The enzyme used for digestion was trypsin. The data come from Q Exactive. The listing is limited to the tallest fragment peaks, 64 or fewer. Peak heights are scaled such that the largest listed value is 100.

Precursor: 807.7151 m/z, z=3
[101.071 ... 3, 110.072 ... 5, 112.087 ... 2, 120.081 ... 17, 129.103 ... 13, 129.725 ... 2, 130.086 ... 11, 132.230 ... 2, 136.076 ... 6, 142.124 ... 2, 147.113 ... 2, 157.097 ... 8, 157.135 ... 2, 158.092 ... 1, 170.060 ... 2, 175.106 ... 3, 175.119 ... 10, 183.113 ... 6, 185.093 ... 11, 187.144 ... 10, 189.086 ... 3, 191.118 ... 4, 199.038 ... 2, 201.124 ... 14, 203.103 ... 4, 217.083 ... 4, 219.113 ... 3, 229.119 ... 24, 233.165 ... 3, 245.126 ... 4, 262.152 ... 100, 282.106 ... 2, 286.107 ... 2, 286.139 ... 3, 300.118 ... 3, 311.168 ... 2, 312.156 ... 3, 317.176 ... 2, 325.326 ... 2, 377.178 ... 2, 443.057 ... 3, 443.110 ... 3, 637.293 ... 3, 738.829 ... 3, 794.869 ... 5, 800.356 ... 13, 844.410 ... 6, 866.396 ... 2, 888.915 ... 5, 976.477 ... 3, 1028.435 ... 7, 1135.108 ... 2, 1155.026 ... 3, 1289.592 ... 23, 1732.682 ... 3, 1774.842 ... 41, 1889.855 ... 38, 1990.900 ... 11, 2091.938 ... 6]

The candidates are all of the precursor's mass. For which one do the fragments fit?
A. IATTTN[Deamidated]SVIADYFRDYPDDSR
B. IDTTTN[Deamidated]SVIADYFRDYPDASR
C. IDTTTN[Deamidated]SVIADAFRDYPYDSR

Best fit: C
The b and y ions that match come to 4 for A, 10 for B and 12 for C.

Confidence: 90%
Peak labels: 175.119 -> y1, 262.152 -> y2, 377.178 -> y3, 637.293 -> y5, 800.356 -> y6, 1289.592 -> y10, 794.869 -> y13(2+), 844.410 -> y14(2+), 1774.842 -> y15, 1889.855 -> y16, 1990.900 -> y17, 229.119 -> b2, 158.092 -> y1-NH3, 245.126 -> y2-NH3, 312.156 -> b3-H2O, 201.124 -> a2, 175.106 -> internal TT-CO, 185.093 -> internal TT-H2O, 189.086 -> internal DT-CO, 191.118 -> internal AF-CO, 203.103 -> internal TT, 217.083 -> internal DT, 219.113 -> internal AF, 112.087 -> immonium R-NH3, 120.081 -> immonium F, 136.076 -> immonium Y